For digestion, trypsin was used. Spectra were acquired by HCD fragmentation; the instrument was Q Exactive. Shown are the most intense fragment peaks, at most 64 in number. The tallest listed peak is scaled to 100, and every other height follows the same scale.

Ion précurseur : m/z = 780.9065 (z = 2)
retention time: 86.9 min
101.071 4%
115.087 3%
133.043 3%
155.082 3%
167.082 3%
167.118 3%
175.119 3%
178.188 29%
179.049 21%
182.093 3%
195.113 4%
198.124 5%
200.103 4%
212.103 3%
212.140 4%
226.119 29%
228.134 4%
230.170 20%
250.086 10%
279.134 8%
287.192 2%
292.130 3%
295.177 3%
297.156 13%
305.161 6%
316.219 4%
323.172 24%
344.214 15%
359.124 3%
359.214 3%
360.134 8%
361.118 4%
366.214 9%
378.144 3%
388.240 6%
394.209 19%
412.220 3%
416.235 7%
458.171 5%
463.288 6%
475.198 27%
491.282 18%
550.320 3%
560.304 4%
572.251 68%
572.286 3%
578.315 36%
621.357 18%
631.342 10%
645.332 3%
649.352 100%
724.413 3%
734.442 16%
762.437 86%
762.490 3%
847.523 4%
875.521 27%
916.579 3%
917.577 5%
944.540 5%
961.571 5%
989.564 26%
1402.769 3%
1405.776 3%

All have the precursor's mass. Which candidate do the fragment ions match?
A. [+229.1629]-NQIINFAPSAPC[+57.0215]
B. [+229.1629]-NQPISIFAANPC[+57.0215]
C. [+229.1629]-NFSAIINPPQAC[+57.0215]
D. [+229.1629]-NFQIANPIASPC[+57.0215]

[+229.1629]-NFSAIINPPQAC[+57.0215], candidate C.

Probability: 0.99
Matched peaks:
mz,ion
101.07,imm(Q)
133.04,imm(C(cam))
167.12,internal PP-CO
179.05,y1
195.11,internal PP
198.12,internal PQ-CO
200.10,internal QA
212.10,internal NP
226.12,internal PQ
228.13,internal IN
230.17,tag ion
250.09,y2
297.16,internal PQA
316.22,a1
323.17,internal PPQ
344.21,b1
360.13,y3-H2O
361.12,y3-NH3
378.14,y3
394.21,internal PPQA
458.17,y4-NH3
463.29,a2
475.20,y4
491.28,b2
550.32,a3
560.30,b3-H2O
572.25,y5
578.32,b3
621.36,a4
631.34,b4-H2O
649.35,b4
734.44,a5
762.44,b5
847.52,a6
875.52,b6
961.57,a7
989.56,b7